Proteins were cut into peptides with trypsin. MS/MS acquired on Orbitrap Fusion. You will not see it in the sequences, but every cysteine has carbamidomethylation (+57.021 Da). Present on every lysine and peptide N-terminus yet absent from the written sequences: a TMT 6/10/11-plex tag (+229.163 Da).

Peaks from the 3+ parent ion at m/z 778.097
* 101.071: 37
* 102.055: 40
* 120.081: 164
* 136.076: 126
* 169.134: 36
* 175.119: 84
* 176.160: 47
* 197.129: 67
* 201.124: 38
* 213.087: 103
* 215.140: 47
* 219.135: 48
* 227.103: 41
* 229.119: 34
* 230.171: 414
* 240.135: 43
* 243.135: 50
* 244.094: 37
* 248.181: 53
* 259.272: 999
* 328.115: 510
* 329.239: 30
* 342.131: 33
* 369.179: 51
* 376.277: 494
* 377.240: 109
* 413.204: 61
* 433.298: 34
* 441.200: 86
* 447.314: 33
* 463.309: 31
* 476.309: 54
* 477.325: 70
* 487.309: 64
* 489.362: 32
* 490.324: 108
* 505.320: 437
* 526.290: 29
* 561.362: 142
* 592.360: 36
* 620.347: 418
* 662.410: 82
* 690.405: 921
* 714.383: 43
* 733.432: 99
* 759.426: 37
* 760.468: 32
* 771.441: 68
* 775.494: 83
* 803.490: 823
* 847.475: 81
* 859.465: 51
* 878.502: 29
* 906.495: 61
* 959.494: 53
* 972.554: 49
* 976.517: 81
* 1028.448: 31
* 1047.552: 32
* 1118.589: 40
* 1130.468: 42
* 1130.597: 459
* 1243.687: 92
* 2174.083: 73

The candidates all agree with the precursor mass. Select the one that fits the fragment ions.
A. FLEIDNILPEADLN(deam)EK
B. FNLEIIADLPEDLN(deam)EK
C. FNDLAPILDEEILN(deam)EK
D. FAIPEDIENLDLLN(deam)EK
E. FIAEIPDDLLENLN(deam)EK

It is E, FIAEIPDDLLENLN(deam)EK. b and y ion matches: 7 for A, 5 for B, 5 for C, 6 for D and 13 for E.

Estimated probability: 99%
Peak assignments:
102.055: immonium E
120.081: immonium F
201.124: int. DL-CO
213.087: int. PD
215.140: int. EI-CO
229.119: int. DL
230.171: cleaved tag
243.135: int. EI
244.094: int. EN
328.115: int. PDD
376.277: y_1+
377.240: b_1+
441.200: int. IPDD
487.309: y_2-H2O+
490.324: b_2+
505.320: y_2+
561.362: b_3+
620.347: y_3+
662.410: a_4+
690.405: b_4+
733.432: y_4+
775.494: a_5+
803.490: b_5+
847.475: y_5+
959.494: y_6-NH3+
976.517: y_6+
1130.597: b_8+
1243.687: b_9+